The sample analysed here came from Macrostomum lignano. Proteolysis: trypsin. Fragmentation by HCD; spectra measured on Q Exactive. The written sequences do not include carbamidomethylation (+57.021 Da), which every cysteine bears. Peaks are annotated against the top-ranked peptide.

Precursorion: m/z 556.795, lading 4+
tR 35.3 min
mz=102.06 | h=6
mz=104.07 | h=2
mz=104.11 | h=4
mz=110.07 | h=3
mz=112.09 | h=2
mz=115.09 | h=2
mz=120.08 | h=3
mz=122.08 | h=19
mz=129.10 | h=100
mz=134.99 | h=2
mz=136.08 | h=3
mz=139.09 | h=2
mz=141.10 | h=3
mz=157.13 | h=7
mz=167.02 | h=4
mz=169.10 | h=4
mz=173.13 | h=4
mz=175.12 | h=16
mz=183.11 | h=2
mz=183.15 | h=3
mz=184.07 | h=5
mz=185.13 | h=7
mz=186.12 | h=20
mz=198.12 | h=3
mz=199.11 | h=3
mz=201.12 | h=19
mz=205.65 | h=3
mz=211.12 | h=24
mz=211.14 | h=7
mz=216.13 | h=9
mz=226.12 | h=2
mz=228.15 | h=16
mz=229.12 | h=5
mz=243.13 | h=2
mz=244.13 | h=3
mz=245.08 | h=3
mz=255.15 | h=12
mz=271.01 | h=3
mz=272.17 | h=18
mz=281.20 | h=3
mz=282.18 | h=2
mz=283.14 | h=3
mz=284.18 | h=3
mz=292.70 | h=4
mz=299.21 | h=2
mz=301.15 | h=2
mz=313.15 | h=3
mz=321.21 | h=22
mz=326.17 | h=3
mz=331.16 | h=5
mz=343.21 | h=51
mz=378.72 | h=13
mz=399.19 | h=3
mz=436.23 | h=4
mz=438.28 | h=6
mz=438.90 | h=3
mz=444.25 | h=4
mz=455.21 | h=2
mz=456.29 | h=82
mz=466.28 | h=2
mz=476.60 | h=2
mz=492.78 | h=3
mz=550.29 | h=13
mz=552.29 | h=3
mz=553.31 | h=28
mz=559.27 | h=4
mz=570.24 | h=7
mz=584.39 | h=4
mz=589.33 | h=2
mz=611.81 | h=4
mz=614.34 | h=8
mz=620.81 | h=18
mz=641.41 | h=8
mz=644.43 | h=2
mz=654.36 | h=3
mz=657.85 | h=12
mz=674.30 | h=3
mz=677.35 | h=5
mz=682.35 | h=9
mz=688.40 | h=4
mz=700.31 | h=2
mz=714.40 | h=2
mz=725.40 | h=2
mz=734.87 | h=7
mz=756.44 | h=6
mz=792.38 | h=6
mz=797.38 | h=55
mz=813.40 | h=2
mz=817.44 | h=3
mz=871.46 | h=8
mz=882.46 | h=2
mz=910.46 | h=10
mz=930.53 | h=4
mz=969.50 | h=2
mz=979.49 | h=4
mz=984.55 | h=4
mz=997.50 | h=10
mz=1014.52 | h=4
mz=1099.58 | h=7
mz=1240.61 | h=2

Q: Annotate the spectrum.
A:
mz,ion
175.12,y1+
272.17,y2+
343.21,y3+
456.29,y4+
584.39,y5+
292.70,y5++
641.41,y6+
321.21,y6++
756.44,y7+
378.72,y7++
871.46,y8+
436.23,y8++
984.55,y9+
492.78,y9++
1099.58,y10+
550.29,y10++
614.34,y11++
657.85,y12++
438.90,y12+++
714.40,y13++
476.60,y13+++
228.15,b2+
438.28,b4+
553.31,b5+
682.35,b6+
797.38,b7+
399.19,b7++
910.46,b8+
997.50,b9+
1240.61,b11+
620.81,b11++
677.35,b12++
734.87,b13++
792.38,b14++
255.15,y2-NH3+
284.18,y5-NH3++
211.12,b2-NH3+
979.49,b9-H2O+
611.81,b11-H2O++
654.36,a6+
882.46,a8+
969.50,a9+
552.29,precursor-H2O++++
141.10,AP-CO internal
157.13,IA-CO internal
169.10,AP internal
173.13,LS-CO internal
183.11,LS-H2O internal
183.15,PL-CO internal
185.13,IA internal
186.12,GK internal
198.12,SK-H2O internal
201.12,LS internal
211.14,PL internal
216.13,SK internal
229.12,LD internal
244.13,KD internal
245.08,DE internal
282.18,IAP internal
299.21,GKI internal
301.15,DGK internal
313.15,SKD-H2O internal
326.17,PLD internal
331.16,SKD internal
444.25,DLSK internal
455.21,PLDE internal
570.24,PLDED internal
102.06,imm E
112.09,imm R-NH3

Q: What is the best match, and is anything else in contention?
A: ARPLDEDLSKDIDDGKIAPR
P(correct): 99%

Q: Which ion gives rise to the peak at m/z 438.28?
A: The peak at m/z 438.28 is the ion b4+, which here means the first 4 residues (ARPL), charge 1+.